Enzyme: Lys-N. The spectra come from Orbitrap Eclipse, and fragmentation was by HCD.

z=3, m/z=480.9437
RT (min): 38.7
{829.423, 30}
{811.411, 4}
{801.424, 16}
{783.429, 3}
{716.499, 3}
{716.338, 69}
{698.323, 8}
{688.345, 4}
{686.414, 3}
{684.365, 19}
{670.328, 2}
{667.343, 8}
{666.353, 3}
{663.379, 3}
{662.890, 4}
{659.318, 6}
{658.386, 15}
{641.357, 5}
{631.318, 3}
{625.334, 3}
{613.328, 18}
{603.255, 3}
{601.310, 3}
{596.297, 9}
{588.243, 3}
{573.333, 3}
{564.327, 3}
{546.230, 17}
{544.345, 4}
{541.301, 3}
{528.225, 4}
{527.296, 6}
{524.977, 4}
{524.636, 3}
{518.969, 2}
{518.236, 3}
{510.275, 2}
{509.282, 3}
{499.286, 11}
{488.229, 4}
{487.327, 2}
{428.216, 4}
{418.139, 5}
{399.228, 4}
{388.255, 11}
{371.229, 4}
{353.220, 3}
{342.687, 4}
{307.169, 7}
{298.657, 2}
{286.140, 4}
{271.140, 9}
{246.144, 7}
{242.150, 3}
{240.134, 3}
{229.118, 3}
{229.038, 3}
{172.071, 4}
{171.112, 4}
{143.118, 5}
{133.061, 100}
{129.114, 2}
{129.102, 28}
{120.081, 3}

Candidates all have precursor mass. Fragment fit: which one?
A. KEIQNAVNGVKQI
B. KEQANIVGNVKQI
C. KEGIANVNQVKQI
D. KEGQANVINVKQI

KEIQNAVNGVKQI, option A. Matching the b and y ions to the spectrum gives 11 for A, 8 for B, 6 for C and 3 for D.

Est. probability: 99%
Annotation:
ion	m/z
y3 +KQI	388.255
y4 +V	487.327
y5 +G	544.345
y6 +N	658.386
b3 +KEI	371.229
b4 +Q	499.286
b5 +N	613.328
b5++	307.169
b6 +A	684.365
b6++	342.687
b7 +V	783.429
y2-H2O	242.150
y6-NH3	641.357
b2-H2O	240.134
b3-H2O	353.220
b5-NH3	596.297
b5-NH3++	298.657
b6-H2O	666.353
b6-NH3	667.343
internal VNG	271.140